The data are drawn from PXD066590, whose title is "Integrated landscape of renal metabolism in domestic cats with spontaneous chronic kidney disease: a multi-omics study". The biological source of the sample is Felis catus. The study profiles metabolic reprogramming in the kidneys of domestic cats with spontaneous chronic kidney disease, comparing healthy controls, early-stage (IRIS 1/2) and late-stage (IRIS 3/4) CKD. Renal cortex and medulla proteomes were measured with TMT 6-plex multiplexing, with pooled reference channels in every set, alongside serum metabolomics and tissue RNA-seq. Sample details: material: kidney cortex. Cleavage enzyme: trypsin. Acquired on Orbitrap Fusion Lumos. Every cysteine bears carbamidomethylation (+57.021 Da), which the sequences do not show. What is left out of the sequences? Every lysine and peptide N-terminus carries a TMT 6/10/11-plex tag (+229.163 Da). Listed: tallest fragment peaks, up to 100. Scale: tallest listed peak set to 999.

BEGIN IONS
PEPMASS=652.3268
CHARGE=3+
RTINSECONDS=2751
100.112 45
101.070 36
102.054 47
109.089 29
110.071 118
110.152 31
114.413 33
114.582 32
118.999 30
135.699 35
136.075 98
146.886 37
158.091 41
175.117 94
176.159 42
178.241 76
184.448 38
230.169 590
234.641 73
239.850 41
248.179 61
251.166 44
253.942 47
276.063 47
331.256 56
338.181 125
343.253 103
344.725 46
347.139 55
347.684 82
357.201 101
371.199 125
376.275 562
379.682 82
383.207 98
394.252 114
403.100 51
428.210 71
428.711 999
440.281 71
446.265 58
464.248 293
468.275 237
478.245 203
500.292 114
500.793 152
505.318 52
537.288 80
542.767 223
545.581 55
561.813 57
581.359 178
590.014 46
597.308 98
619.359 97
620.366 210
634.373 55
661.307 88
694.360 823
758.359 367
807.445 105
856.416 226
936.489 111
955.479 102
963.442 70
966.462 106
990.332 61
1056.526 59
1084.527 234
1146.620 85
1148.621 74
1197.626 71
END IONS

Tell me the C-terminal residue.
Arginine, symbol R.

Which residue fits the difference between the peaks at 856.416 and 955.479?
The spacing comes out at 99.063. That corresponds to valine (V), residue mass 99.068.

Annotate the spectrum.
- imm. Q, 101.070
- imm. E, 102.054
- imm. H, 110.071
- y1-NH3, 158.091
- y1, 175.117
- cleaved tag, 230.169
- b2^2+, 234.641
- y7-CH4SO^2+, 347.684
- b4^2+, 371.199
- y7^2+, 379.682
- b5^2+, 428.711
- a2, 440.281
- b2, 468.275
- b6^2+, 478.245
- b7^2+, 542.767
- b3, 581.359
- y6-CH4SO, 597.308
- y6, 661.307
- y7-CH4SO, 694.360
- y7, 758.359
- y8-CH4SO, 807.445
- b5, 856.416
- y9-CH4SO, 936.489
- b6, 955.479
- a7, 1056.526
- b7, 1084.527

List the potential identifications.
THLCDVEIPGQGPM(ox)R
Match confidence: firm
Alternative assignments: none

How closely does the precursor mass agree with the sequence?
Calc. m/z 652.3274, error -0.9 ppm.

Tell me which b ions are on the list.
b2, b3, b4, b5, b6 and b7.

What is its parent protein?
CN hydrolase domain-containing protein (NIT1, A0ABI7YAU8), residues 168 to 182.